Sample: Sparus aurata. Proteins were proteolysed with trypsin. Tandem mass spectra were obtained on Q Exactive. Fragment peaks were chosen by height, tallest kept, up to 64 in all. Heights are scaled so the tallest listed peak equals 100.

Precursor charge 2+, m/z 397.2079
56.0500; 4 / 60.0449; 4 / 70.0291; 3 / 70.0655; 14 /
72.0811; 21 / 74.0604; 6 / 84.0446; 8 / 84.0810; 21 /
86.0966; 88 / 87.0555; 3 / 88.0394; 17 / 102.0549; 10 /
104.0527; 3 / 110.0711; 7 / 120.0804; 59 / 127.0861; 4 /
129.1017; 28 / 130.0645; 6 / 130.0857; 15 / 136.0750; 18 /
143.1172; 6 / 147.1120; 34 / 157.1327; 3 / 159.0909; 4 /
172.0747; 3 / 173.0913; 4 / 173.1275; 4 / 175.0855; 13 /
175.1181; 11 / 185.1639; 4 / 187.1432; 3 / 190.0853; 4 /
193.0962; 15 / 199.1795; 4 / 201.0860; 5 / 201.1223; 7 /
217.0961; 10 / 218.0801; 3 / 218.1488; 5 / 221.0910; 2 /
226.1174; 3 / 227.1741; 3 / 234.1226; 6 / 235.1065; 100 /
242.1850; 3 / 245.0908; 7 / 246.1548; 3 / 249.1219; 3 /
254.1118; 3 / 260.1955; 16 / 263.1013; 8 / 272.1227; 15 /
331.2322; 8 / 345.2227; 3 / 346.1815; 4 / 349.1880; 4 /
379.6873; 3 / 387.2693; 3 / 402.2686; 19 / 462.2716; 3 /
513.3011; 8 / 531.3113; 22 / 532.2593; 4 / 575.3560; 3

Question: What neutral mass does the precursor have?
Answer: M = (m/z − 1.00728) × 2 = 792.401 Da.

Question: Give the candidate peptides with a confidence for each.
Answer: DFEAALK
ID confidence: 0.99

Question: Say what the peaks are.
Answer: {"84.0446": "Imm-E-H2O", "84.0810": "Imm-K-NH3", "86.0966": "Imm-L/I", "88.0394": "a1", "102.0549": "Imm-E", "120.0804": "Imm-F", "129.1017": "y1-H2O", "130.0857": "y1-NH3", "147.1120": "y1", "173.0913": "int(EA-CO)", "201.0860": "int(EA)", "235.1065": "a2", "242.1850": "y2-H2O", "245.0908": "b2-H2O", "254.1118": "int(EAA-H2O)", "260.1955": "y2", "263.1013": "b2", "272.1227": "int(EAA)", "331.2322": "y3", "402.2686": "y4", "513.3011": "y5-H2O", "531.3113": "y5"}

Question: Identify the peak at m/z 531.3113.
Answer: m/z 531.3113 is y5: the last 5 residues (EAALK), charge 1+.